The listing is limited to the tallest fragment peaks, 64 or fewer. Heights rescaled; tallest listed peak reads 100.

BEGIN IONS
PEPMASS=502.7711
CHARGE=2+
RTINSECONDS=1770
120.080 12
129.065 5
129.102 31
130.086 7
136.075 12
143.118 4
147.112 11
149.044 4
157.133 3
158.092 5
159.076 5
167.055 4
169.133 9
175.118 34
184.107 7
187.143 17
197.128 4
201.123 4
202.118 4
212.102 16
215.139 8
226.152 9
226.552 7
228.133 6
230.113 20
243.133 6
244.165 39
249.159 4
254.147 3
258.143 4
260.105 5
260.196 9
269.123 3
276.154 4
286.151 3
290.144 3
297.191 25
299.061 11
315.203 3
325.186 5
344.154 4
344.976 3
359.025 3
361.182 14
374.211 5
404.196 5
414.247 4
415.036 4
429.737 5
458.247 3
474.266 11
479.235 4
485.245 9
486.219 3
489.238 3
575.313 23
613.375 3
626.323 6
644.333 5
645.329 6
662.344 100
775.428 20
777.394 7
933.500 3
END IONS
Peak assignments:
175.118 → y1 +R
290.144 → y2 +D
361.182 → y3 +A
474.266 → y4 +I
575.313 → y5 +T
662.344 → y6 +S
775.428 → y7 +I
933.500 → y9 +GT
129.065 → b2 +AG
230.113 → b3 +T
158.092 → y1-17
344.154 → y3-17
644.333 → y6-18
429.737 → y8-18^2
458.247 → y9-18^2
212.102 → b3-18
325.186 → b4-18
202.118 → a3
159.076 → int GT
187.143 → int TI-28
197.128 → int TI-18
201.123 → int IS
215.139 → int TI
Leading candidate: AGTISTIADR
Confidence: 0.99
Modifications: none; Matched intensity: 51%; Cleavages seen: 9 of 9; Species: Fervidobacterium pennivorans; Neutral mass: 1003.528 Da; Order taken from the database: none

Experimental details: Species of origin: Fervidobacterium pennivorans DSM 9078. The enzyme used for digestion was trypsin. What were the spectra measured on? Orbitrap Exploris 480.